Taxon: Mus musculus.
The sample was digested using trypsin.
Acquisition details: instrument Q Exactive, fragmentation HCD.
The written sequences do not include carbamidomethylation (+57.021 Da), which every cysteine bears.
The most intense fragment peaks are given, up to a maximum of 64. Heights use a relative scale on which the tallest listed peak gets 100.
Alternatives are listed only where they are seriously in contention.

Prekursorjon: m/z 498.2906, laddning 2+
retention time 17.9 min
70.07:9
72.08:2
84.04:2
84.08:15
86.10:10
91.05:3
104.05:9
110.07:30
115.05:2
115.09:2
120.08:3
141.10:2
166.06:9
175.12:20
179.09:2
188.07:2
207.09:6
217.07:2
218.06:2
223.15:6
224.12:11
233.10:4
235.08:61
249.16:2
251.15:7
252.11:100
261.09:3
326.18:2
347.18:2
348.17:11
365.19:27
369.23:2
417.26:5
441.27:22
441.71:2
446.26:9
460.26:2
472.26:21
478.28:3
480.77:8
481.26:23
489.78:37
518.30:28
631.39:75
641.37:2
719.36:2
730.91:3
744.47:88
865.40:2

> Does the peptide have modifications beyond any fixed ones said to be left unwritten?
Yes, report a diglycine remnant of ubiquitin on K6.

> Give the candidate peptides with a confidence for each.
NHLITK[+114.0429]R (99%)

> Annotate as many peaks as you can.
imm L/I = 86.10, imm H = 110.07, y1 = 175.12, int HL-CO = 223.15, a2 = 224.12, b2-NH3 = 235.08, int HL = 251.15, b2 = 252.11, b3-H2O = 347.18, b3-NH3 = 348.17, b3 = 365.19, y2 = 417.26, y6++ = 441.27, b4 = 478.28, precursor-NH3++ = 489.78, y3 = 518.30, y4 = 631.39, y5 = 744.47

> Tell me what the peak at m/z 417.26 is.
m/z 417.26, ion y2, the last 2 residues (KR), charge 1+.

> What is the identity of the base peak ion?
m/z 252.11: b2, the first 2 residues (NH), charge 1+.

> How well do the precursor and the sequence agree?
Error -0.6 ppm vs. calculated m/z 498.2909.